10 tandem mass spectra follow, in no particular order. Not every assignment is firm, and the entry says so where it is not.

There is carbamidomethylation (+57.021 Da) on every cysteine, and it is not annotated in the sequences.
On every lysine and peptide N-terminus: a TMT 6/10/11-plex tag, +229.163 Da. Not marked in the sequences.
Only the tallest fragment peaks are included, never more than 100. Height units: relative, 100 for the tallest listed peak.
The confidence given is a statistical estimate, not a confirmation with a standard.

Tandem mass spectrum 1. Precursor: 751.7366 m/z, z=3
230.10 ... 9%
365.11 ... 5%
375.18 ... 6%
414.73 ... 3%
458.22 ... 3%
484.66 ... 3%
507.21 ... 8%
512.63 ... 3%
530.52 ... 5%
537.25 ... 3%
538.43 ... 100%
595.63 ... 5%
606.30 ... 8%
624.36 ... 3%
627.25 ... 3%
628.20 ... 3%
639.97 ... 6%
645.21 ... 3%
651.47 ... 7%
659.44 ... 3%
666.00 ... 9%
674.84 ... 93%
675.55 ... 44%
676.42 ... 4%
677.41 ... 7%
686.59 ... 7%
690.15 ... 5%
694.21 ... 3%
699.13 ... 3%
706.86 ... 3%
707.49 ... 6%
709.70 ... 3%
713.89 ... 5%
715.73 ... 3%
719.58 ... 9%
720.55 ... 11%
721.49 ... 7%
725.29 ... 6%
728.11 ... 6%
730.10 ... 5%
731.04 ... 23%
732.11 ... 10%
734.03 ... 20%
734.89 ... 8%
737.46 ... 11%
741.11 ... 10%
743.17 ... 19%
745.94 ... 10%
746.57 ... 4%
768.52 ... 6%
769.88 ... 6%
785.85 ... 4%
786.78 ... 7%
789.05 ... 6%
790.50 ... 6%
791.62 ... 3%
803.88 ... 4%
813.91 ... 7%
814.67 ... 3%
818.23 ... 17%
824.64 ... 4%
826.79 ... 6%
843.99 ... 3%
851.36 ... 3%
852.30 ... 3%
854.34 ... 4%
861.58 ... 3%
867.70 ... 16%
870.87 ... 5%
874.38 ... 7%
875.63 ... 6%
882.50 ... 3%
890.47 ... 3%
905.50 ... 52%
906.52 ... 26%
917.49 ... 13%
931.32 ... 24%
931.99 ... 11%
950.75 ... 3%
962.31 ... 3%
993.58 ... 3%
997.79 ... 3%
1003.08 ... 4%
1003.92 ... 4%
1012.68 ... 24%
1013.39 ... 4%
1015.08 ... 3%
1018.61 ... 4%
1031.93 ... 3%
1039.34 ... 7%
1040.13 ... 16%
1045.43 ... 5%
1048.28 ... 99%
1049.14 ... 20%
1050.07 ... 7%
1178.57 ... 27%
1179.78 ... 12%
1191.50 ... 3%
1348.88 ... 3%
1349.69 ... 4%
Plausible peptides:
  YNVALDTGDKVVQCGR (confidence 99%)
Explained intensity: 40%
Organism: Rattus norvegicus
Order not fixed by the main ion series: Y1-N2, G8-D9, C14-G15
Matched peaks: b2 (507.21), y7++ (538.43), b3 (606.30), y9++ (624.36), y10-H2O++ (666.00), y10++ (674.84), b4 (677.41), precursor-H2O+++ (745.94), b10++ (768.52), y12++ (789.05), b5 (790.50), b5 13C (791.62), b11++ (818.23), b12++ (867.70), b6 (905.50), b6 13C (906.52), b13++ (931.99), b15++ (1040.13), b9 (1178.57)

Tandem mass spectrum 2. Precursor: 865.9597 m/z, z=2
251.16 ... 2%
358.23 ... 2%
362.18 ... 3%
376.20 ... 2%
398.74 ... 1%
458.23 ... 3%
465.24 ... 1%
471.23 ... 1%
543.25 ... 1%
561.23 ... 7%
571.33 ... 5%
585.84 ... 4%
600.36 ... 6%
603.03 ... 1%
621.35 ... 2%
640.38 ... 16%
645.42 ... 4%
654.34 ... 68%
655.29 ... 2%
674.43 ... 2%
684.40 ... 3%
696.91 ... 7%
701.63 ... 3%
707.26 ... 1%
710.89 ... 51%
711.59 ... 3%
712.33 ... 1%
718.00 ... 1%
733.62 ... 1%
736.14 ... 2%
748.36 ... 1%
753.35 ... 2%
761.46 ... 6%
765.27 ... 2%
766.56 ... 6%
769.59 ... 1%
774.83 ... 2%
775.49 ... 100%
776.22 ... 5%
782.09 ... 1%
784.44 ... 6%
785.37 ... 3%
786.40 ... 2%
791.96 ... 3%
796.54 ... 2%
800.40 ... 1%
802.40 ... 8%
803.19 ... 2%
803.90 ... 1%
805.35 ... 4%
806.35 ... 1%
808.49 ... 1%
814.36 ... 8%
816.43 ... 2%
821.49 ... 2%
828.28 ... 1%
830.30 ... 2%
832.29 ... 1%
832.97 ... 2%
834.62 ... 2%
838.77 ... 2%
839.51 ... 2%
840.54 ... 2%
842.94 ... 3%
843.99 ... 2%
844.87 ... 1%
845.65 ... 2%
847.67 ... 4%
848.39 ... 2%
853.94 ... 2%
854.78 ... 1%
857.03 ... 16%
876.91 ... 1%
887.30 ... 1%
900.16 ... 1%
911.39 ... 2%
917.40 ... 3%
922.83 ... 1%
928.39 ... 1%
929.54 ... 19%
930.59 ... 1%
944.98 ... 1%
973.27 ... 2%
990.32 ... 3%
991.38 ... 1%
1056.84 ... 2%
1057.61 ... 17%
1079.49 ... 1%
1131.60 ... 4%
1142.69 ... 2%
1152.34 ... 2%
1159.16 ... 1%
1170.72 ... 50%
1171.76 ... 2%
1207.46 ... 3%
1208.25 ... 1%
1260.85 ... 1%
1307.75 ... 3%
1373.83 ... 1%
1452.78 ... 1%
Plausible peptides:
  QLETIDQLHLEY (confidence 99%)
Explained intensity: 68%
Order not fixed by the main ion series: Q1-E3, T4-I5
Matched peaks: y4 (561.23), b3 (600.36), b9++ (654.34), b4-NH3 (684.40), b10++ (710.89), b11++ (775.49), y6-H2O (784.44), b5-H2O (796.54), y6 (802.40), b5 (814.36), precursor-H2O++ (857.03), y7 (917.40), b6 (929.54), b6 13C (930.59), b7 (1057.61), y9 (1131.60), b8 (1170.72), b8 13C (1171.76), b9 (1307.75)

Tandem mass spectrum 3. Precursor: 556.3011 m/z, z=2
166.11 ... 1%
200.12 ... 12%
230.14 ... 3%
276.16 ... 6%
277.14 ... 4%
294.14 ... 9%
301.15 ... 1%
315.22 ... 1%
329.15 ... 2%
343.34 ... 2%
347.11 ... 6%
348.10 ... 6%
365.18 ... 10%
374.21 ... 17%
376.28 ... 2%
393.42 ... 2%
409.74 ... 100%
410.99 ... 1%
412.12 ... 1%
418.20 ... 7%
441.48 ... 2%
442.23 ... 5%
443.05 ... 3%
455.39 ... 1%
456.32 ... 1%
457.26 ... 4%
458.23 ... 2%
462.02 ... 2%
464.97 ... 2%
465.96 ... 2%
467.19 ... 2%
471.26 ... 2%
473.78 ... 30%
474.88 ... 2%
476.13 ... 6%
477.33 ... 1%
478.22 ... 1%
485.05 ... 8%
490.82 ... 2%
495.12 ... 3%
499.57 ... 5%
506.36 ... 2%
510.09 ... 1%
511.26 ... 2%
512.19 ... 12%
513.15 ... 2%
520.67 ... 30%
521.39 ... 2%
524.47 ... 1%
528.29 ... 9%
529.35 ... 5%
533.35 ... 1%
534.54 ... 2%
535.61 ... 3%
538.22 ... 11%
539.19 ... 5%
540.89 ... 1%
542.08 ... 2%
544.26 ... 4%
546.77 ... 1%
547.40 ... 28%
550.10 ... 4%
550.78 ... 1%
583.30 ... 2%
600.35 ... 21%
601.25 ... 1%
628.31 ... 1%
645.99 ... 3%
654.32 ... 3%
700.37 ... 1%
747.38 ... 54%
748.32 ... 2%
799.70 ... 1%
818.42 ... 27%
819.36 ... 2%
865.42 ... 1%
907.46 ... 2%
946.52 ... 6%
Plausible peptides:
  EVAAFAQF (confidence 99%)
Explained intensity: 38%
Order not fixed by the main ion series: E1-V2
Matched peaks: y2-H2O (276.16), y2 (294.14), y3-H2O (347.11), y3 (365.18), b2 (458.23), y4-NH3 (495.12), y4 (512.19), y4 13C (513.15), b3 (529.35), precursor-H2O++ (547.40), y5 (583.30), b4 (600.35), b4 13C (601.25), y6 (654.32), b5 (747.38), b5 13C (748.32), b6 (818.42), b6 13C (819.36), b7 (946.52)

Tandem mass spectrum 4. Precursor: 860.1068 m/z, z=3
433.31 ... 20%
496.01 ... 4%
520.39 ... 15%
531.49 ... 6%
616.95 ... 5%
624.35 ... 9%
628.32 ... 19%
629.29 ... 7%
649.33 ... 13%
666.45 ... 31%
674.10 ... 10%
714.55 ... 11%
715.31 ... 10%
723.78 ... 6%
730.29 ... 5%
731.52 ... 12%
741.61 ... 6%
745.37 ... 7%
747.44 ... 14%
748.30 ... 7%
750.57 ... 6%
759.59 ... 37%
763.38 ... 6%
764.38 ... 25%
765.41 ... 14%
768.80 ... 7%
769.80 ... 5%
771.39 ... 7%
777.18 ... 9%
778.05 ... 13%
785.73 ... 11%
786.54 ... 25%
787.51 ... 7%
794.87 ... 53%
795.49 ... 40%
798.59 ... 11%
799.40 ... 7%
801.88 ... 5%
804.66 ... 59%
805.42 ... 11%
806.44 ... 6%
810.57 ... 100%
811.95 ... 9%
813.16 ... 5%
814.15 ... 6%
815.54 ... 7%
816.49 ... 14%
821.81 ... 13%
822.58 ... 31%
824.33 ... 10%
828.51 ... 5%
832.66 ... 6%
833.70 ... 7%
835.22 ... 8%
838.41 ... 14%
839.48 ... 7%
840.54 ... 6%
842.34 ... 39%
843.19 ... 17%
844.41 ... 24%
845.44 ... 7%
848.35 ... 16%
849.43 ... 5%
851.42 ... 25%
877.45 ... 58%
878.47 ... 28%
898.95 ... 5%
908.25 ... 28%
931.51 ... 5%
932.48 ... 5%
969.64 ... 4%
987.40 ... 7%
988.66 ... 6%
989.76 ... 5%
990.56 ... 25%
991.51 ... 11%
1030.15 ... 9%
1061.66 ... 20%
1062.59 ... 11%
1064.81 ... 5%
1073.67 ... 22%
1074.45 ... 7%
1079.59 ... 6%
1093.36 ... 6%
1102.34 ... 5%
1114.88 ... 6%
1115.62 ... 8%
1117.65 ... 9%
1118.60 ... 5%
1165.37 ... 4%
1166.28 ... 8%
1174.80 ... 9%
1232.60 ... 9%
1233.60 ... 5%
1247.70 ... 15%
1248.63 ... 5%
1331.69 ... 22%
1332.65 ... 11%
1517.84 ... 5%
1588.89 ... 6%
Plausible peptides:
  DLGLSESGEDVN(deam)AAILDESGK (confidence 98%)
Explained intensity: 54%
Organism: Rattus norvegicus
Order not fixed by the main ion series: D1-L4, S5-E6, N12-A13, G20-K21
Matched peaks: y2 (433.31), y3 (520.39), b10++ (616.95), y10++ (624.35), b4 (628.32), b4 13C (629.29), y4 (649.33), b11++ (666.45), y11++ (674.10), y12++ (731.52), y5-NH3 (747.44), y5-NH3 13C (748.30), b13++ (759.59), y5 (764.38), y5 13C (765.41), b14++ (794.87), a6 (816.49), y14++ (824.33), b15-H2O++ (842.34), b6 (844.41), b6 13C (845.44), b15++ (851.42), y6 (877.45), y6 13C (878.47), b16-H2O++ (898.95), b16++ (908.25), b7 (931.51), b8 (988.66), y7 (990.56), y7 13C (991.51), b18++ (1030.15), y8 (1061.66), y8 13C (1062.59), b19++ (1073.67), y9-NH3 (1115.62), b9 or y20++ (1117.65), b10 (1232.60), b10 13C (1233.60), y10 (1247.70), y10 13C (1248.63), b11 (1331.69), b11 13C (1332.65), b13 (1517.84), b14 (1588.89)

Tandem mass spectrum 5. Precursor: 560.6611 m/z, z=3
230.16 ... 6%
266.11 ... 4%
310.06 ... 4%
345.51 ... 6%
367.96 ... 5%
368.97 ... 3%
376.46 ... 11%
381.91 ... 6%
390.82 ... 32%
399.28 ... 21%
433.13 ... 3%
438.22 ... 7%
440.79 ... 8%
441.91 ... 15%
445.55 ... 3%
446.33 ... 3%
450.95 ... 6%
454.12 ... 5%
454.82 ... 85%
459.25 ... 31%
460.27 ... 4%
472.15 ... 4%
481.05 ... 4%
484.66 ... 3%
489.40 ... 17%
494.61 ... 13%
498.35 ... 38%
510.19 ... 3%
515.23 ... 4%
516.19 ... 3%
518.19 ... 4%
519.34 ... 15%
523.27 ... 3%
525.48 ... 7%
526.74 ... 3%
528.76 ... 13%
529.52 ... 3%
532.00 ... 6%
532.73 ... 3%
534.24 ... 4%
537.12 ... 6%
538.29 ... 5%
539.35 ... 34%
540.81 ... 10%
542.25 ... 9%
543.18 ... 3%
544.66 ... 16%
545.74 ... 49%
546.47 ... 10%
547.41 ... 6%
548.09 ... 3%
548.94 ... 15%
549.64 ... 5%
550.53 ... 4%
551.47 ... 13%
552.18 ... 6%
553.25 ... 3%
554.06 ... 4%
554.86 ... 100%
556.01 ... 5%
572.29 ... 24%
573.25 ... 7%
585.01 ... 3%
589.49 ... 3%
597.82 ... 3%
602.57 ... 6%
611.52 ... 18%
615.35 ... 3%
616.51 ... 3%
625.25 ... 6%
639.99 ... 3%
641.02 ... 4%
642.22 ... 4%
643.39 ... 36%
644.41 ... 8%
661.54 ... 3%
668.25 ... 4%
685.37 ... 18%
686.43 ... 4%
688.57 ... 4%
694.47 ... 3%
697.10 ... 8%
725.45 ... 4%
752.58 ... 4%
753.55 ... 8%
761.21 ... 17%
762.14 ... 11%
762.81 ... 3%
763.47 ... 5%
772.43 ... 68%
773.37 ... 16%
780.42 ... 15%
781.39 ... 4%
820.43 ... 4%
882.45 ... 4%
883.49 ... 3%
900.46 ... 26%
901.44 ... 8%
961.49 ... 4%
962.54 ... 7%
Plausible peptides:
  VVSQHQSLLGNIR (confidence 99%)
Explained intensity: 50%
Order not fixed by the main ion series: V1-S3, G10-I12
Matched peaks: b5++ (390.82), y8-H2O++ (441.91), b6++ (454.82), y4 (459.25), y4 13C (460.27), b7-H2O++ (489.40), b7++ (498.35), b3 (515.23), y9++ (519.34), b8-H2O++ (545.74), y5 (572.29), y5 13C (573.25), b9++ (611.52), b4 (643.39), b4 13C (644.41), y6 (685.37), y6 13C (686.43), b12++ (753.55), y7 (772.43), y7 13C (773.37), b5 (780.42), b5 13C (781.39), y8 (900.46), y8 13C (901.44)

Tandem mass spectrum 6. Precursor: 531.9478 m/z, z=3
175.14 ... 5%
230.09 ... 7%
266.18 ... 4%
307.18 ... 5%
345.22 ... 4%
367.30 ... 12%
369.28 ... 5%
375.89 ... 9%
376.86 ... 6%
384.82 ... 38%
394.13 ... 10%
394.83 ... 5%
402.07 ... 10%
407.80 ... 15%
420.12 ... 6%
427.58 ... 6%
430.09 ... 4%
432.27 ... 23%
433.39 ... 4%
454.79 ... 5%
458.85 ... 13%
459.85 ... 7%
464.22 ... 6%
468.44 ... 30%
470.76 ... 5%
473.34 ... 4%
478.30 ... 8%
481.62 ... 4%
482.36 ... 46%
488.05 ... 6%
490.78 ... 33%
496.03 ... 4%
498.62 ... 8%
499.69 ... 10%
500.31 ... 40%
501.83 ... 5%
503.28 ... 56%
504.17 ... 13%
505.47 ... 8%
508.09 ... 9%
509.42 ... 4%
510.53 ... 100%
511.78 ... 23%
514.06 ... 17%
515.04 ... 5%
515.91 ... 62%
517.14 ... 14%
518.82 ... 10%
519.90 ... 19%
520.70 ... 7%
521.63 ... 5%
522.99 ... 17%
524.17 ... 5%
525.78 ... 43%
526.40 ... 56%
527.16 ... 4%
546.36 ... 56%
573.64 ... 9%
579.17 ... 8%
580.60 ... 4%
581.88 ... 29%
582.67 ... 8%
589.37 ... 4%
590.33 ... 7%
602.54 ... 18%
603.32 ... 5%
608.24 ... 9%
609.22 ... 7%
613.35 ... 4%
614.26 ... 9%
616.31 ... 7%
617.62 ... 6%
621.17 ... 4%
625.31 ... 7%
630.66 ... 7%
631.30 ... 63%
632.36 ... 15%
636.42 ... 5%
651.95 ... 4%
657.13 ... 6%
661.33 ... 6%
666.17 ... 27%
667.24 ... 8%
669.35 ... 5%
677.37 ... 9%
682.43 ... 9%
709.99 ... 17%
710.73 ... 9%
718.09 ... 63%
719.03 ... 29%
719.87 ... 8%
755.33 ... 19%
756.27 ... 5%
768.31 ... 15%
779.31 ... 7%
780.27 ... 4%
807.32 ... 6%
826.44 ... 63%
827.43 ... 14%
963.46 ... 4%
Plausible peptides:
  FGSSFAHQASVAR (confidence 99%)
Explained intensity: 34%
Organism: Rattus norvegicus
Order not fixed by the main ion series: F1-S4, V11-A12
Matched peaks: y1 (175.14), y3 (345.22), y7-H2O++ (375.89), y7++ (384.82), y4 (432.27), y4 13C (433.39), b7++ (482.36), y5 (503.28), y5 13C (504.17), b8++ (546.36), b9++ (581.88), b4-H2O (590.33), b4 (608.24), y6-NH3 (614.26), b10++ (625.31), y6 (631.30), y6 13C (632.36), b12++ (710.73), b5 (755.33), b5 13C (756.27), y7 (768.31), b6 (826.44), b6 13C (827.43), b7 (963.46)

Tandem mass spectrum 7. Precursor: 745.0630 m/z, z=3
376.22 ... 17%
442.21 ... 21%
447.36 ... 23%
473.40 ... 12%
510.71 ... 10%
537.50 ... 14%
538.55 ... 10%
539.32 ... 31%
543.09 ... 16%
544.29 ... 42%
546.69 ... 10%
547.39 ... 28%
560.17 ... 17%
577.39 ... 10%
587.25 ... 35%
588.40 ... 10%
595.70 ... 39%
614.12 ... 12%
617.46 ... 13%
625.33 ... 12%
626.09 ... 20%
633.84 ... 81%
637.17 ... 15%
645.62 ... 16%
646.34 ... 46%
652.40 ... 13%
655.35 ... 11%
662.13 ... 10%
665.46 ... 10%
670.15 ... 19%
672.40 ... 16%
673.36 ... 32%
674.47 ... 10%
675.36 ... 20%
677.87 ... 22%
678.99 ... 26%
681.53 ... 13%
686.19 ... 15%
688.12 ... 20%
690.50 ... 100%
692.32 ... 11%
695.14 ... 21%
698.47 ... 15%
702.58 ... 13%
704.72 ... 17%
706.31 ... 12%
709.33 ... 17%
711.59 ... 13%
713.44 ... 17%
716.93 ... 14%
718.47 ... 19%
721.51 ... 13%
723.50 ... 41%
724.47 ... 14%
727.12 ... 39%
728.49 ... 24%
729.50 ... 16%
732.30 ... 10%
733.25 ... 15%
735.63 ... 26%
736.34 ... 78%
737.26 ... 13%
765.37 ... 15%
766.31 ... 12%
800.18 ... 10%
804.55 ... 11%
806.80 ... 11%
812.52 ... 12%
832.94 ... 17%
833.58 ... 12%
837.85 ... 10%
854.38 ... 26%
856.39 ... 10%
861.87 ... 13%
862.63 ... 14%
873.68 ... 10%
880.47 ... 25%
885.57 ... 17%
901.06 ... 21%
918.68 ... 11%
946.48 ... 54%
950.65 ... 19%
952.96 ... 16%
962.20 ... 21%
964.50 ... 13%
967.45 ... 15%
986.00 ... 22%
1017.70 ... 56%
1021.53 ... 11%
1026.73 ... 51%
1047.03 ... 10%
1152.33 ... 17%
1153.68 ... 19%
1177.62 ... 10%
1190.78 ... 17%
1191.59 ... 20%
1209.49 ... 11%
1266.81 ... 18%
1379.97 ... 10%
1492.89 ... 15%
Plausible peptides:
  LVPLLDTGDIIIDGGNSEY (confidence 90%)
Explained intensity: 28%
Order not fixed by the main ion series: L1-V2, T7-D9, G15-N16
Matched peaks: b2 (442.21), b3 (539.32), b9++ (577.39), y6 (626.09), b10++ (633.84), b4 (652.40), b11++ (690.50), b5 (765.37), b13++ (804.55), b14++ (832.94), y8 (854.38), b6 (880.47), b16++ (918.68), b17++ (962.20), y9 (967.45), b18-H2O++ (1017.70), b18++ (1026.73), b9 (1153.68), b10 (1266.81), b12 (1492.89)

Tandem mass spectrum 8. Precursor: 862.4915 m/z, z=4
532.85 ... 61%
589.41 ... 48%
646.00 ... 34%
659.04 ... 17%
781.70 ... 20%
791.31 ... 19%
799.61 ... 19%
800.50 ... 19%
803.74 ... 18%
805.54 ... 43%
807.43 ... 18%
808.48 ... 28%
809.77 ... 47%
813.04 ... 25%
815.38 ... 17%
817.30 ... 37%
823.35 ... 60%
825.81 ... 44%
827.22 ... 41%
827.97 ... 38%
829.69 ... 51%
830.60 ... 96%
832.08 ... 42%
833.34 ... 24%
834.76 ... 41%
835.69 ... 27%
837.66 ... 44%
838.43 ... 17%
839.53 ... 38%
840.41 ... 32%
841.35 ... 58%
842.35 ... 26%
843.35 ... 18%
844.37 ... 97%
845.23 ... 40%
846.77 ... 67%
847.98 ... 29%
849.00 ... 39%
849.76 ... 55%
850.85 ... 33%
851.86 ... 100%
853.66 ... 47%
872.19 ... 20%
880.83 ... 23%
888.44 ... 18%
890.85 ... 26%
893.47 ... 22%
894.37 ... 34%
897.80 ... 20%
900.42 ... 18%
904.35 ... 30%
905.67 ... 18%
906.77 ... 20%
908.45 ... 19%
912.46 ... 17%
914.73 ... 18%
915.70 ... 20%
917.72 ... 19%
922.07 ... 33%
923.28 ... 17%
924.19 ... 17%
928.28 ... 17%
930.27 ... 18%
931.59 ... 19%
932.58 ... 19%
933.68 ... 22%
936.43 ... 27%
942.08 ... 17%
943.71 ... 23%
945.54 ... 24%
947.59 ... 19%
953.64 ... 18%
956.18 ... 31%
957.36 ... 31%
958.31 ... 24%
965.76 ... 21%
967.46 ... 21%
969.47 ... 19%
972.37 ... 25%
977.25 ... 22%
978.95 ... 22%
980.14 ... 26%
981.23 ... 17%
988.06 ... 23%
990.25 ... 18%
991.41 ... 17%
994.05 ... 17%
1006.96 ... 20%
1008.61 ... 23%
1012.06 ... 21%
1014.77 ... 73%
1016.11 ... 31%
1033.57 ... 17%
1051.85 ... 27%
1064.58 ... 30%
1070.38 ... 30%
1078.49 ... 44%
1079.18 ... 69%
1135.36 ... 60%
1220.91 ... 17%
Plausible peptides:
  SGQSYLAAGLLQNQVAVVTGGATGIGKAISR at M+1 (confidence 75%)
Matched peaks: b4 (589.41), y15++ (808.48), y16++ (844.37), b7 (936.43), b17++ (965.76), y19++ (1014.77), b9 (1064.58), y20++ (1078.49), y21++ (1135.36)

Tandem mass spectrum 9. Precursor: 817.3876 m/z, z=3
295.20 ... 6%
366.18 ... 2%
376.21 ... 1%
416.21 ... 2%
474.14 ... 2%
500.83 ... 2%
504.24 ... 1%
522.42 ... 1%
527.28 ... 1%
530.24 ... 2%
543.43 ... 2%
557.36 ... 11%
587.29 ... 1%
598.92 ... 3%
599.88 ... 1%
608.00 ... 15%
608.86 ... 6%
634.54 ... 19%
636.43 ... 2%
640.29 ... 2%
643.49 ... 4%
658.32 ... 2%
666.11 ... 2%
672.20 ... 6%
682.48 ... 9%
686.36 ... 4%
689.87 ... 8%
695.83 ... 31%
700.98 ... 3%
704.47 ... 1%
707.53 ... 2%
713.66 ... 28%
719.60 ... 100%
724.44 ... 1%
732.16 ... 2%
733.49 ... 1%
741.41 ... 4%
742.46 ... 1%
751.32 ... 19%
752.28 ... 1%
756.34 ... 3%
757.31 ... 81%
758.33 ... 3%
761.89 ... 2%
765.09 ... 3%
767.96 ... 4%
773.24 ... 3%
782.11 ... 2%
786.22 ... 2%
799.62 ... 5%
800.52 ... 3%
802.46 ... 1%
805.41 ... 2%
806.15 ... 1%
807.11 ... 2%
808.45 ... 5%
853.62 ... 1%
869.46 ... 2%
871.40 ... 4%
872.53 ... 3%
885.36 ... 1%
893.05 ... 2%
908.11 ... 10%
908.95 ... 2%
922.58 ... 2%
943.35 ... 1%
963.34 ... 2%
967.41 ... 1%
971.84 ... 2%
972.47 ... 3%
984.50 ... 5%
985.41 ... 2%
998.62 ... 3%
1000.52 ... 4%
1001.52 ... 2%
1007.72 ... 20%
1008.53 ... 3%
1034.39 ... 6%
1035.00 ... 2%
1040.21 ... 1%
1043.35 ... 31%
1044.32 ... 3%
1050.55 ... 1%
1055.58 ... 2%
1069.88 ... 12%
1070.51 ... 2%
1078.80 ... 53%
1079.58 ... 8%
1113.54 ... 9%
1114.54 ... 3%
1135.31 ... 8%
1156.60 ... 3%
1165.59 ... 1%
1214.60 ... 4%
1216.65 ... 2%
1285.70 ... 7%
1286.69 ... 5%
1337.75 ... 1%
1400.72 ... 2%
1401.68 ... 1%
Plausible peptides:
  EGNPEEDITADQTNAQAAALY (confidence 90%)
Explained intensity: 33%
Organism: Rattus norvegicus
Order not fixed by the main ion series: E1-N3, P4-E5, E6-D7, T13-A15, Q16-A17
Matched peaks: y2 (295.20), y3 (366.18), b3 (530.24), b8++ (557.36), b9++ (608.00), b10-H2O++ (634.54), b10++ (643.49), b11++ (700.98), b5 (756.34), b12++ (765.09), b15++ (908.11), b7 (1000.52), b7 13C (1001.52), b17++ (1007.72), b18++ (1043.35), b19++ (1078.80), b8 (1113.54), b8 13C (1114.54), b20++ (1135.31), b9 (1214.60), b10 (1285.70), b10 13C (1286.69), b11 (1400.72), b11 13C (1401.68)

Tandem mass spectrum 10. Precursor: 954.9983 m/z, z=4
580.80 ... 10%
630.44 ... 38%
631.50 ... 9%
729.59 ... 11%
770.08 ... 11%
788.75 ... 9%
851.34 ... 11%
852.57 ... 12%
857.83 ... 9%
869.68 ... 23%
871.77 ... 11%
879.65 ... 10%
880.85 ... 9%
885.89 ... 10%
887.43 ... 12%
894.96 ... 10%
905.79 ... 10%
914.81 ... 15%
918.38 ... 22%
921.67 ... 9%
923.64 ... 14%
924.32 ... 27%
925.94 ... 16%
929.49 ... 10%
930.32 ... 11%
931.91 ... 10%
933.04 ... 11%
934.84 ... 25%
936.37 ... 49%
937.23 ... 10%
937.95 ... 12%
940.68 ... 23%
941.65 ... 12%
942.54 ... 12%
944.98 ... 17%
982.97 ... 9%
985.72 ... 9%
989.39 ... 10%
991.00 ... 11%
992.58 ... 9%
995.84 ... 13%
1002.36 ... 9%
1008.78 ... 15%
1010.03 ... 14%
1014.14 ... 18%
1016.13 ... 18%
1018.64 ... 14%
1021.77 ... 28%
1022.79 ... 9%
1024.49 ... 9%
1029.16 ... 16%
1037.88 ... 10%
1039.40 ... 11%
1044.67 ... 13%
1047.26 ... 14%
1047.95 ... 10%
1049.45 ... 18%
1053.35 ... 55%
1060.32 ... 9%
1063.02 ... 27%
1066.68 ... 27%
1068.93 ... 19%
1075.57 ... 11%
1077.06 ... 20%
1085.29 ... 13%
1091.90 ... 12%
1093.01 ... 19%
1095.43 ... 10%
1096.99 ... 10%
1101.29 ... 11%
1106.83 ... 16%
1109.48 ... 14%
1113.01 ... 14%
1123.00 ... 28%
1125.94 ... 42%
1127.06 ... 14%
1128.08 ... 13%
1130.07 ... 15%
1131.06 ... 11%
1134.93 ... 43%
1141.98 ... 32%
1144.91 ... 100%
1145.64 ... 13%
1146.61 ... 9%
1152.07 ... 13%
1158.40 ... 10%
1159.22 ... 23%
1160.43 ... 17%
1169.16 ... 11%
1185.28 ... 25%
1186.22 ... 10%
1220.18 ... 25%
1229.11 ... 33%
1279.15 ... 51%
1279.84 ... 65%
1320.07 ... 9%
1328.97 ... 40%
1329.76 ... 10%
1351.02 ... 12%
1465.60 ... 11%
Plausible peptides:
  LVTSPCCIVTSTYGWTANMERIMKAQALR at M+1 (confidence 95%)
Explained intensity: 18%
Order not fixed by the main ion series: L1-S4, P5-C6, C7-I8, G14-R29
Matched peaks: b4 (630.44), b4 13C (631.50), b6 (887.43), y16++ (1053.35), y17++ (1134.93), y18++ (1185.28), y19++ (1229.11), y20++ (1279.15), y21++ (1328.97), y23++ (1465.60)

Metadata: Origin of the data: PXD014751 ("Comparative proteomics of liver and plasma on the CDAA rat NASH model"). Species sampled: Rattus norvegicus. Experimental condition: strain: Han Wistar (RjHan:WI); time: 12 weeks on diet; diet: CDAA and CSAA animals mixed in one TMT plex. Protein digestion was performed with trypsin. Instrument = Orbitrap Fusion Lumos; fragmentation = CID. Fragments were measured at unit resolution, so match them within 0.5 m/z.